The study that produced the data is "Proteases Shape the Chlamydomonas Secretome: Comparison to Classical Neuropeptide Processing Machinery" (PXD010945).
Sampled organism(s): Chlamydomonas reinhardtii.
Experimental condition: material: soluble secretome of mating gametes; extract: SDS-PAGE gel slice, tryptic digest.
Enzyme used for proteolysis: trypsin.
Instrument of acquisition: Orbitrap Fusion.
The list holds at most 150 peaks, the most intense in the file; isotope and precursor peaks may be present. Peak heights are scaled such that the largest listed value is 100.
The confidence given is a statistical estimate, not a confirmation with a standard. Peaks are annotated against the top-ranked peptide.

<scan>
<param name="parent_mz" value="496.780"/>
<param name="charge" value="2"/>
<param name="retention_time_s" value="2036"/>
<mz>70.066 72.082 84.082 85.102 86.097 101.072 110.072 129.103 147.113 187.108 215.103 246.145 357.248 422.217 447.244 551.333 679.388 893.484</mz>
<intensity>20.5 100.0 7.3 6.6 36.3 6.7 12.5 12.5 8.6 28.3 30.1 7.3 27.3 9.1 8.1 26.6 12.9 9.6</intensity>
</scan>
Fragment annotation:
- y1, 147.113
- y3, 357.248
- y5, 551.333
- y6, 679.388
- y8, 893.484
- y8 2+, 447.244
- b2, 215.103
- y1-H2O, 129.103
- a2, 187.108
- internal-VQGH, 422.217
- imm P, 70.066
- imm V, 72.082
- imm K-NH3, 84.082
- imm L/I, 86.097
- imm Q, 101.072
- imm H, 110.072
Ranking: {"VDVQGHPIK": 0.99}
PTMs: none
Monoisotopic mass: 991.5451 Da
Bonds covered: 6 of 8
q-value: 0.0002
Protein's organism: Chlamydomonas reinhardtii
Residues the ladder does not order: G5-H6, P7-I8